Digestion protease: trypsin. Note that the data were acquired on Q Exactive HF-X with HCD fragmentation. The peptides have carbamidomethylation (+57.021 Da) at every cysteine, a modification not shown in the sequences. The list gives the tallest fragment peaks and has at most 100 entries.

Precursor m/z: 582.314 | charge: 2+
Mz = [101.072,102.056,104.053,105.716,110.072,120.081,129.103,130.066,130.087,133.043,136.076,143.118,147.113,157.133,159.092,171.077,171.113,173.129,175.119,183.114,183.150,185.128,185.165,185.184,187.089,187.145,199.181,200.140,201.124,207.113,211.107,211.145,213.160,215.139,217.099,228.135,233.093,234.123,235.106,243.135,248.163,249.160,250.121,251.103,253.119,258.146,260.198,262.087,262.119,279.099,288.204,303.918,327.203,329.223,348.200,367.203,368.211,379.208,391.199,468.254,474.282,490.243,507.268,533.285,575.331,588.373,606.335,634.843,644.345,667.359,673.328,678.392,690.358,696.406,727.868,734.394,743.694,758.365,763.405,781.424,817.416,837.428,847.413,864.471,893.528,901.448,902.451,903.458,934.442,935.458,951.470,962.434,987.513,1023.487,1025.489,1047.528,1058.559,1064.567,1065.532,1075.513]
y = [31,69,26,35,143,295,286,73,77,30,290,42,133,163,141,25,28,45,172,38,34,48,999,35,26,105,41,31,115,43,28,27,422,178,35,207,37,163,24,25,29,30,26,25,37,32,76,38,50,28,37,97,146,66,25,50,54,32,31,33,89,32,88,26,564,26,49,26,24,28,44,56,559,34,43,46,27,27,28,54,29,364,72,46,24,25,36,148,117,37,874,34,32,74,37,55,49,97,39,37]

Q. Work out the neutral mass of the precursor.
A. 1162.613 Da. Working: subtract the proton mass 1.00728 from the m/z, then multiply by 2.

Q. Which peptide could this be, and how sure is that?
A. VLNFN[Deamidated]TWIR, firm

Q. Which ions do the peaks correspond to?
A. 185.165 a2 | 951.470 y7 | 575.331 y4 | 213.160 b2 | 837.428 y6 | 120.081 imm(F) | 228.135 int LN | 175.119 y1 | 234.123 int NF-CO | 327.203 b3 | 159.092 imm(W) | 934.442 y7-NH3 | 474.282 y3 | 1047.528 y8-NH3 | 262.119 int NF | 288.204 y2 | 200.140 int LN-CO

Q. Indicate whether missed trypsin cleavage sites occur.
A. There are none.

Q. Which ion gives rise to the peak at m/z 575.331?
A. The annotation at m/z 575.331 is y4, which stands for the last 4 residues (TWIR), charge 1+.

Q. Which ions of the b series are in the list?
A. b2 and b3.